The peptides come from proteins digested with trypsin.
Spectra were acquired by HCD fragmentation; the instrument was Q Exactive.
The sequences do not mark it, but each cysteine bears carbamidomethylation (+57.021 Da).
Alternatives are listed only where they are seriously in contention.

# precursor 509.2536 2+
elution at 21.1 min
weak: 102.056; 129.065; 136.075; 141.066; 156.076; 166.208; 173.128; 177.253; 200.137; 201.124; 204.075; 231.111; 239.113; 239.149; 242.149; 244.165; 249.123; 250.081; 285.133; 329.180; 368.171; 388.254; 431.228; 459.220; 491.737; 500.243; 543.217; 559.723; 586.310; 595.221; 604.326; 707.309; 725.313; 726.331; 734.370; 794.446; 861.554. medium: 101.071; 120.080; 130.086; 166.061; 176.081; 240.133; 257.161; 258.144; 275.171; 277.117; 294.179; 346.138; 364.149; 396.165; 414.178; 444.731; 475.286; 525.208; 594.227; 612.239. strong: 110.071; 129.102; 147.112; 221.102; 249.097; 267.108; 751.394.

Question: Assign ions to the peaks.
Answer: 147.112 [y1]; 275.171 [y2]; 388.254 [y3]; 475.286 [y4]; 604.326 [y5]; 751.394 [y6]; 444.731 [y7^2]; 267.108 [b2]; 414.178 [b3]; 543.217 [b4]; 129.102 [y1-H2O]; 130.086 [y1-NH3]; 257.161 [y2-H2O]; 258.144 [y2-NH3]; 734.370 [y6-NH3]; 249.097 [b2-H2O]; 396.165 [b3-H2O]; 525.208 [b4-H2O]; 612.239 [b5-H2O]; 102.056 [a1]; 239.113 [a2]; 500.243 [prec-H2O^2]; 173.128 [internal-SL-CO]; 201.124 [internal-SL]; 242.149 [internal-LQ]; 249.123 [internal-FE-CO]; 277.117 [internal-FE]; 285.133 [internal-HF]; 329.180 [internal-SLQ]; 346.138 [internal-FES-H2O]; 364.149 [internal-FES]; 101.071 [immonium Q]; 110.071 [immonium H]; 120.080 [immonium F]

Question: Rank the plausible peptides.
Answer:
* EHFESLQK	0.99

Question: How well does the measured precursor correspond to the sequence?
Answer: We calculate m/z 509.2536, so the error is -0.1 ppm.

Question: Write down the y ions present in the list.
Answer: y1, y2, y3, y4, y5, y6 and y7.

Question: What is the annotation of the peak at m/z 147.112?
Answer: The annotation at m/z 147.112 is y1, which stands for the last residue (K), charge 1+.